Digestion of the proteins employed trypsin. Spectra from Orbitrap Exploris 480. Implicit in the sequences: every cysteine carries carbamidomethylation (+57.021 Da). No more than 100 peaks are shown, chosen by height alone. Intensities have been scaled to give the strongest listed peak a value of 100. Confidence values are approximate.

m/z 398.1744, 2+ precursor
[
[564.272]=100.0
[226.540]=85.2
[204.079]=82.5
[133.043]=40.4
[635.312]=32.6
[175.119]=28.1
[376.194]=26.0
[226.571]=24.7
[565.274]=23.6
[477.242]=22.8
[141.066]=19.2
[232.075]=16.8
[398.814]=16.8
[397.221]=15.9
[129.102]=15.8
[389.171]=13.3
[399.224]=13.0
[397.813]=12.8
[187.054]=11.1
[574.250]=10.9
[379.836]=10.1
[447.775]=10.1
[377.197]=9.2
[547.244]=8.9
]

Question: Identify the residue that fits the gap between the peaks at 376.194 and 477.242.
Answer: That is a gap of 101.048, so it matches threonine (T) (residue mass 101.048).

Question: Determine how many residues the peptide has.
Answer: Number of residues: 7.

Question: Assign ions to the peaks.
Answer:
| m/z | ion |
|---|---|
| 175.12 | y1 +R |
| 376.19 | y3 +SN |
| 477.24 | y4 +T |
| 564.27 | y5 +S |
| 635.31 | y6 +A |
| 232.08 | b2 +CA |
| 547.24 | y5-17 |
| 133.04 | a1 |
| 204.08 | a2 |
| 389.17 | precursor-18(2+) |
| 377.20 | y3 M+1 |
| 565.27 | y5 M+1 |

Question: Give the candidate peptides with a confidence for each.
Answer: CASTSNR
Est. probability: 0.99

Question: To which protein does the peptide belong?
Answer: 3-isopropylmalate dehydratase (DAEQUDRAFT_720735, A0A165U8P1, Daedalea quercina), residues 440 to 446 (not unique: other genes encoding it, 2).

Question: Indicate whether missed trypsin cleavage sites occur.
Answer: Zero.

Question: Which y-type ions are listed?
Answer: y1, y3, y4, y5 and y6.

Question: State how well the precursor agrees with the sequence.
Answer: The error is +0.2 ppm, given a calculated m/z of 398.1743.